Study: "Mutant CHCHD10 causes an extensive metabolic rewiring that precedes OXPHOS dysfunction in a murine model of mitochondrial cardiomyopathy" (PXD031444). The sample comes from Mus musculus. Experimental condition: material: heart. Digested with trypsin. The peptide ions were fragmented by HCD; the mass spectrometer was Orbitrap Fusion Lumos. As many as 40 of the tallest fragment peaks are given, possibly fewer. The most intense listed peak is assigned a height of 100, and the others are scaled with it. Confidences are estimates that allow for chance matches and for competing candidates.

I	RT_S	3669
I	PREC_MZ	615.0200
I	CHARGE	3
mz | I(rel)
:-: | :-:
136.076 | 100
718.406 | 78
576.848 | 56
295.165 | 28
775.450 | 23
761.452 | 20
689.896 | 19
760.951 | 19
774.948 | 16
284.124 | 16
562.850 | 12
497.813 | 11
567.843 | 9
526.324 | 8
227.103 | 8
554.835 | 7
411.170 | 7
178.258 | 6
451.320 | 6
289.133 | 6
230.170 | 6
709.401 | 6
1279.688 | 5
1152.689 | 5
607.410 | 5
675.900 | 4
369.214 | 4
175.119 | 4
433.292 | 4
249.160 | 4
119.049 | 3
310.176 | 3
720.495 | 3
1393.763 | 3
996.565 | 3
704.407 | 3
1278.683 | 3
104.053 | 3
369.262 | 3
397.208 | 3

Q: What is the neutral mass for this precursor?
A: 1842.038 Da, from (m/z − 1.00728) × 3.

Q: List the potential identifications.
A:
#1 (tmtpro)-K(tmtpro)QEGTPEGLYL (almost certain, 99%)

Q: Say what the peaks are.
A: imm Y = 136.076; b8(2+) = 718.406; b5(2+) = 576.848; y2 = 295.165; b9(2+) isotope = 775.450; b7(2+) = 689.896; b9(2+) = 774.948; PEG internal = 284.124; b3(2+) = 497.813; b5-18(2+) = 567.843; b4(2+) = 526.324; PE internal = 227.103; b8-18(2+) = 709.401; b5 = 1152.689; b2(2+) = 433.292; b1(2+) = 369.262; PEGL internal = 397.208